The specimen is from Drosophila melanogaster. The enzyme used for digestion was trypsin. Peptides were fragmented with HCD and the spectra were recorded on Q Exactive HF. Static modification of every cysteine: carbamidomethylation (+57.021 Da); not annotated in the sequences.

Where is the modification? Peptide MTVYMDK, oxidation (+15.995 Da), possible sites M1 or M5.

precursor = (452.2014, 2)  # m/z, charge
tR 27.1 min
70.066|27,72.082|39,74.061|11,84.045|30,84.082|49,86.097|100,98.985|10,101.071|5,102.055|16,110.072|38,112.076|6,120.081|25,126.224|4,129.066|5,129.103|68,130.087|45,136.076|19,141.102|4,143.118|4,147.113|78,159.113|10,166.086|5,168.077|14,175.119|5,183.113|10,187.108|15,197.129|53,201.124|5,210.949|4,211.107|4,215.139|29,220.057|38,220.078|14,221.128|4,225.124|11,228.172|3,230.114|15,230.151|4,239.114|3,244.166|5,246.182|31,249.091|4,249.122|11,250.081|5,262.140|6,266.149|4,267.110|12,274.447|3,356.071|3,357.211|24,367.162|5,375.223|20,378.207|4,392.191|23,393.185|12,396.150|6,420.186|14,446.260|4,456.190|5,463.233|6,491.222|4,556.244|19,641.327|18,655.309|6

The site of modification is M1; the peptide is M(ox)TVYMDK. Agreement with y3 at 393.185, y4 at 556.244 and y5 at 655.309 is found for M1 but not for M5.

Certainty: 99%
Annotated peaks: 72.08 (imm(V)); 74.06 (imm(T)); 84.08 (imm(K-NH3)); 129.10 (y1-H2O); 130.09 (y1-NH3); 136.08 (imm(Y)); 147.11 (y1); 249.09 (b2); 262.14 (y2); 393.19 (y3); 556.24 (y4); 655.31 (y5)